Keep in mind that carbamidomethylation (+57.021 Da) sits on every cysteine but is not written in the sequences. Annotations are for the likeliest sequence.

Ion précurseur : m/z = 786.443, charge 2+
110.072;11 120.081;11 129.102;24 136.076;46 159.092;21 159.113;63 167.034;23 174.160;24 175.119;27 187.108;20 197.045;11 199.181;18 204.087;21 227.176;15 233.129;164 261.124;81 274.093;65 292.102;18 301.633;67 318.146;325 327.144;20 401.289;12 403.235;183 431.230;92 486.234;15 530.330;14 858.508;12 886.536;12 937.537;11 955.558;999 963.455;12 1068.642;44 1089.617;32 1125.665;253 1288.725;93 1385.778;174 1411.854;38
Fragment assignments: 175.12 -> y1; 401.29 -> y3; 530.33 -> y4; 858.51 -> y7; 955.56 -> y8; 1068.64 -> y9; 1125.67 -> y10; 1288.73 -> y11; 1385.78 -> y12; 187.11 -> b2; 486.23 -> b5-H2O; 159.11 -> a2; 199.18 -> int(IL-CO); 227.18 -> int(IL); 233.13 -> int(PY-CO); 261.12 -> int(PY); 318.15 -> int(PYG); 431.23 -> int(PYGL); 136.08 -> imm(Y)
Putative peptide: SVPYGLPTNLEILR - 0.99
PTMs: none | Theoretical neutral mass: 1570.8719 Da | Share of listed intensity explained: 80% | Bond coverage: 9 of 13 | Source protein: LRRNT domain-containing protein (XELAEV_18025287mg, A0A974D0J6) | Location: 436-449 | Species: Xenopus laevis | Neutral mass: 1570.871 Da | Order not fixed by the main ion series: S1-V2, T8-L10

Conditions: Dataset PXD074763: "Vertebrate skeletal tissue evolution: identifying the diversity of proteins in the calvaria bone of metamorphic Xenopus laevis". Taxon: Xenopus laevis. Experimental condition: material: calvaria bone (frontoparietal); time: stage NF60 (metamorphic tadpole). Proteins were digested with trypsin. Mass spectrometer: Q Exactive HF-X. Multiply charged fragments may be listed at their singly charged m/z, since the data were charge-deconvoluted.